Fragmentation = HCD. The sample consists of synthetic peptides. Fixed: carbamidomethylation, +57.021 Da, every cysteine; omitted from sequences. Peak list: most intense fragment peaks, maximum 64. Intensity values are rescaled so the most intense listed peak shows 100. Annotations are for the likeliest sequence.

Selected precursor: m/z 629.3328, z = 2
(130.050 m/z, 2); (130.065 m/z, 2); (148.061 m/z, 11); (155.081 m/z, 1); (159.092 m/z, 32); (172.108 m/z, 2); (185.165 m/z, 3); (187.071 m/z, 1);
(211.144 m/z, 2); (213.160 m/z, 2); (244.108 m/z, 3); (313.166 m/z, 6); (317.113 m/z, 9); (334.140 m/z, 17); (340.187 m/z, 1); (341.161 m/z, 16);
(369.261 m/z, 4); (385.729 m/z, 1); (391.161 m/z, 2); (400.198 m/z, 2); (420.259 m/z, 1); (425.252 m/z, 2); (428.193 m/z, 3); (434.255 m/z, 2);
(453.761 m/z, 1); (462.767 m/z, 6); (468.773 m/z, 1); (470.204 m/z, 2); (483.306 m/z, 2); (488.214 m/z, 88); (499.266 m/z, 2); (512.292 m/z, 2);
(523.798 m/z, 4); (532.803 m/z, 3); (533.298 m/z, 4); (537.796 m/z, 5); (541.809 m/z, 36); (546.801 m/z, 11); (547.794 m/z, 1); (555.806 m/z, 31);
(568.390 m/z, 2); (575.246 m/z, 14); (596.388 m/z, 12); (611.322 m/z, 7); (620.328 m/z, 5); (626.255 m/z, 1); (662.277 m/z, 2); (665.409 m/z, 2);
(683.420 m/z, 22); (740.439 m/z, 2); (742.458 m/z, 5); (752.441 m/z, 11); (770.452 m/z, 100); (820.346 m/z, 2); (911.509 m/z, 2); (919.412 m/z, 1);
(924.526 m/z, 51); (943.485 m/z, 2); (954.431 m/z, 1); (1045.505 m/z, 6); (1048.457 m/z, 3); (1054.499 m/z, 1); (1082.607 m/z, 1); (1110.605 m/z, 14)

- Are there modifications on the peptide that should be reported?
  None to report.

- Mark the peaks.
  y1: 148.061
y2: 334.140
y3: 391.161
y4: 488.214
y5: 575.246
y6: 662.277
y9: 1045.505
b2: 213.160
b3: 369.261
b4: 483.306
b5: 596.388
b6: 683.420
b7: 770.452
b7^2: 385.729
b8^2: 434.255
b9: 924.526
b9^2: 462.767
b10: 1110.605
b10^2: 555.806
y1-18: 130.050
y4-18: 470.204
b6-18: 665.409
b7-18: 752.441
b8-18^2: 425.252
b9-18^2: 453.761
b10-18^2: 546.801
a2: 185.165
a5: 568.390
a7: 742.458
a10: 1082.607
prec-18^2: 620.328
internal PG: 155.081
internal GW: 244.108
internal PGW: 341.161
internal SPGW: 428.193
imm W: 159.092

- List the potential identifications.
  VLRNLSSPGWE
ID confidence: 99%
Other candidates: none

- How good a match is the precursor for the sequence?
  Error in ppm: -0.2 (calculated m/z 629.3329).